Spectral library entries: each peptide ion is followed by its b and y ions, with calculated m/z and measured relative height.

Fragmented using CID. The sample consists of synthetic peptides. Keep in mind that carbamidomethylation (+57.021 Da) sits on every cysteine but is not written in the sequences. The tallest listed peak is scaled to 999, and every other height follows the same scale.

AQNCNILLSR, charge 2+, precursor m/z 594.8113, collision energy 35
175.119 29 y1
200.103 172 b2
262.151 328 y2
301.205 1 y5++
314.146 35 b3
358.227 7 y6++
375.235 384 y3
438.242 11 y7++
474.177 61 b4
488.319 470 y4
495.263 282 y8++
559.293 60 y9++
588.219 12 b5
601.403 49 y5
701.304 187 b6
715.446 169 y6
814.388 144 b7
875.477 219 y7
927.472 215 b8
989.520 999 y8
1014.504 63 b9

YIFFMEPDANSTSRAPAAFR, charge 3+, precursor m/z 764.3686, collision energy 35
277.155 81 b2
316.679 1 y6++
322.187 1 y2
393.224 2 y3
424.223 95 b3
438.246 2 y8++
488.770 4 y9++
532.286 4 y10++
561.314 14 y5
571.292 54 b4
589.307 26 y11++
624.826 18 y12++
632.352 7 y6
682.339 20 y13++
702.332 111 b5
730.866 773 y14++
788.453 1 y7
795.387 506 y15++
830.377 4 b14++
831.375 156 b6
860.907 562 y16++
865.896 17 b15++
875.485 7 y8
914.422 2 b16++
934.441 492 y17++
976.532 5 y9
1007.976 999 y18++
1043.454 6 b8
1058.994 2 b19++
1063.564 2 y10
1064.518 12 y19++
1114.491 3 b9
1177.607 1 y11
1248.644 2 y12
1315.566 1 b11
1363.671 1 y13
1730.784 1 b15

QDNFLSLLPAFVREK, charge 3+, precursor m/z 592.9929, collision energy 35
216.632 12 y3++
244.093 48 b2
266.166 5 y4++
276.155 28 y2
339.700 12 y5++
358.136 27 b3
375.219 12 y6++
423.745 548 y7++
432.257 28 y3
480.287 294 y8++
505.204 43 b4
531.325 36 y4
580.345 694 y10++
618.288 39 b5
636.887 999 y11++
678.393 70 y5
705.320 21 b6
710.422 136 y12++
749.430 41 y6
751.412 47 b13++
767.443 425 y13++
815.933 89 b14++
818.404 26 b7
824.956 98 y14++
846.483 390 y7
931.488 17 b8
959.567 22 y8
1072.651 9 y9
1099.578 4 b10

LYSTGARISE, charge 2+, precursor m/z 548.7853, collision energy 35
235.092 89 y2
277.155 276 b2
288.161 1 y5++
316.672 2 y6++
348.177 28 y3
364.187 84 b3
367.196 4 y7++
375.201 3 b7++
410.712 34 y8++
431.743 11 b8++
465.234 19 b4
475.259 55 b9++
492.243 34 y9++
504.278 83 y4
522.256 95 b5
575.315 100 y5
593.293 17 b6
632.336 239 y6
733.384 176 y7
749.394 77 b7
820.416 999 y8
862.478 175 b8
949.510 98 b9
983.479 30 y9

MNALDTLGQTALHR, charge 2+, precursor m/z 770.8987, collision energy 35
246.091 67 b2
312.178 165 y2
317.128 189 b3
391.717 1 y7++
425.262 157 y3
430.212 43 b4
448.259 2 y8++
496.299 168 y4
498.783 50 y9++
545.239 98 b5
556.296 50 y10++
597.347 270 y5
612.838 151 y11++
646.286 84 b6
648.357 248 y12++
705.378 125 y13++
725.405 207 y6
759.371 85 b7
782.427 999 y7
816.392 31 b8
895.511 350 y8
944.451 53 b9
996.559 507 y9
1045.498 43 b10
1111.585 542 y10
1116.535 37 b11
1224.670 93 y11
1229.620 50 b12
1295.707 51 y12
1366.678 164 b13
1409.750 6 y13

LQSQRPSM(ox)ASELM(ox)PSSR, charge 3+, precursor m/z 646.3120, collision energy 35
223.622 4 y4++
242.150 58 b2
262.151 4 y2
297.139 8 y5++
307.174 3 b5++
329.182 16 b3
349.183 6 y3
353.681 19 y6++
399.217 4 b7++
418.203 6 y7++
446.236 235 y4
457.241 13 b4
461.719 21 y8++
472.735 12 b8++
497.237 9 y9++
508.253 51 b9++
551.769 34 b10++
570.755 11 y10++
593.271 157 y5
613.342 75 b5
614.271 57 y11++
616.290 140 b11++
662.797 43 y12++
672.832 93 b12++
706.355 101 y6
710.394 8 b6
740.848 138 y13++
746.350 215 b13++
794.877 12 b14++
797.426 9 b7
804.877 99 y14++
835.398 51 y7
838.393 14 b15++
848.393 999 y15++
912.422 28 y16++
922.430 36 y8
944.462 3 b8
993.467 14 y9
1015.499 9 b9
1102.531 5 b10
1227.534 1 y11
1231.574 13 b11
1324.587 4 y12
1344.658 3 b12
1491.693 1 b13

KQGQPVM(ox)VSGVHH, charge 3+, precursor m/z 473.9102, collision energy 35
147.071 1 y2++
156.077 109 y1
196.606 7 y3++
221.624 25 b4++
225.116 19 y4++
257.161 36 b2
268.632 145 y5++
270.150 235 b5++
293.136 47 y2
314.182 51 b3
318.167 139 y6++
319.685 286 b6++
391.684 393 y7++
392.204 223 y3
393.202 511 b7++
441.219 47 y8++
442.241 739 b4
442.737 739 b8++
449.226 636 y4
486.253 171 b9++
489.745 347 y9++
514.763 59 b10++
536.258 916 y5
539.294 91 b5
553.774 52 y10++
564.298 128 b11++
582.285 215 y11++
632.827 385 b12++
635.326 949 y6
638.362 506 b6
646.314 378 y12++
782.361 999 y7
785.397 139 b7
881.430 8 y8
884.466 50 b8
971.498 5 b9
978.483 19 y9
1028.519 4 b10
1106.541 1 y10
1127.588 3 b11

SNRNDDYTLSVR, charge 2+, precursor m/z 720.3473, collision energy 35
274.187 11 y2
358.183 35 b3
361.219 45 y3
427.224 7 y7++
433.175 7 b7++
472.226 26 b4
474.303 36 y4
483.699 5 b8++
540.241 11 b9++
575.351 61 y5
583.757 9 b10++
587.253 275 b5
619.810 38 y10++
633.291 25 b11++
676.831 49 y11++
702.280 999 b6
738.414 737 y6
853.441 319 y7
865.344 25 b7
966.391 33 b8
968.468 68 y8
1079.475 60 b9
1082.511 103 y9
1166.507 42 b10
1238.612 15 y10
1265.576 96 b11

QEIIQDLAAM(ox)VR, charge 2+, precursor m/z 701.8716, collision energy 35
258.108 114 b2
274.187 134 y2
371.193 273 b3
396.208 2 y7++
421.223 449 y3
460.237 31 y8++
484.277 193 b4
492.260 999 y4
516.779 178 y9++
563.297 899 y5
573.321 89 y10++
612.335 93 b5
637.842 17 y11++
676.381 357 y6
727.362 115 b6
791.408 827 y7
840.446 141 b7
911.483 261 b8
919.467 946 y8
982.520 152 b9
1032.551 457 y9
1129.556 142 b10
1145.635 267 y10
1228.624 111 b11
1274.677 9 y11

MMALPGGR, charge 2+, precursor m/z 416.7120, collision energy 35
175.119 44 y1
193.611 3 y4++
232.140 3 y2
250.153 3 y5++
263.088 387 b2
289.162 16 y3
334.125 306 b3
351.192 19 y7++
386.215 783 y4
447.209 383 b4
499.299 172 y5
544.262 15 b5
570.336 999 y6
601.284 65 b6
658.305 4 b7
701.376 139 y7

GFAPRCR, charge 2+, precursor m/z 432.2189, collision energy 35
175.119 220 y1
205.097 999 b2
265.148 79 b5++
276.134 247 b3
294.655 718 y4++
330.174 588 y5++
335.150 294 y2
345.163 52 b6++
373.187 58 b4
403.708 674 y6++
491.251 80 y3
529.288 239 b5
588.303 369 y4
659.341 112 y5
689.319 152 b6
806.409 13 y6

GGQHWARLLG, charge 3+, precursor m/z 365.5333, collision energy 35
189.123 24 y2
190.587 7 b4++
229.658 1 y4++
243.109 11 b3
265.176 2 y5++
302.207 9 y3
319.146 43 b6++
358.216 3 y6++
380.168 23 b4
397.196 84 b7++
453.738 168 b8++
458.309 92 y4
490.775 999 y8++
519.286 165 y9++
529.346 54 y5
566.247 5 b5
637.284 1 b6
715.425 28 y6
793.385 1 b7
852.484 1 y7
906.469 2 b8

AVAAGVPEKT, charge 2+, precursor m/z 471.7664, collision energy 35
171.113 296 b2
242.150 241 b3
248.160 174 y2
287.166 1 y5++
313.187 283 b4
351.195 8 y7++
370.208 359 b5
377.203 44 y3
386.714 226 y8++
412.237 132 b9++
436.248 24 y9++
566.330 13 b7
573.324 124 y5
630.346 574 y6
695.372 117 b8
701.383 283 y7
772.420 999 y8
823.467 228 b9
871.488 3 y9